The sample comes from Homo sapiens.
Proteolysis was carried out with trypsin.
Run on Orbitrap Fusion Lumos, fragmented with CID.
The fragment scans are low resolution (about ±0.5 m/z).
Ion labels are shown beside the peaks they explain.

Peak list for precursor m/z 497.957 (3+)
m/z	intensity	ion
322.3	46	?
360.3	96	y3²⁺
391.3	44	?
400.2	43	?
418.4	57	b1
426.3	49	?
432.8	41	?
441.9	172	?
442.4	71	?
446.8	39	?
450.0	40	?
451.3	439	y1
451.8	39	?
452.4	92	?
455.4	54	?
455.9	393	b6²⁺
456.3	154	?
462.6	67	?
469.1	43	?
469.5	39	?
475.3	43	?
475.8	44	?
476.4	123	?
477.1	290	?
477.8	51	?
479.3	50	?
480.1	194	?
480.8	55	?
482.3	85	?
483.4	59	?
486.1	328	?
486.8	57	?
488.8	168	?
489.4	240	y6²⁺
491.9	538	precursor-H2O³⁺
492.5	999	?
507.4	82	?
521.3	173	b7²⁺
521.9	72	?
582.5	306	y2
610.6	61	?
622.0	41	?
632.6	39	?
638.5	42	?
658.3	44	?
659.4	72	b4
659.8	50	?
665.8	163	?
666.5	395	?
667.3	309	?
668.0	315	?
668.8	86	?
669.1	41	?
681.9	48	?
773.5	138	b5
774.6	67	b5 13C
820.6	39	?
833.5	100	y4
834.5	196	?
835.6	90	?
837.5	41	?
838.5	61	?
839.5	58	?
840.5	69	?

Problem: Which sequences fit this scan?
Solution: [TMTpro]-LPSGNHMK[TMTpro] (prob. 98%)

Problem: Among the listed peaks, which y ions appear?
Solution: y1, y2, y3, y4 and y6.

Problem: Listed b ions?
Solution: b1, b4, b5, b6 and b7.

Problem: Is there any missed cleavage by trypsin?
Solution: None were missed.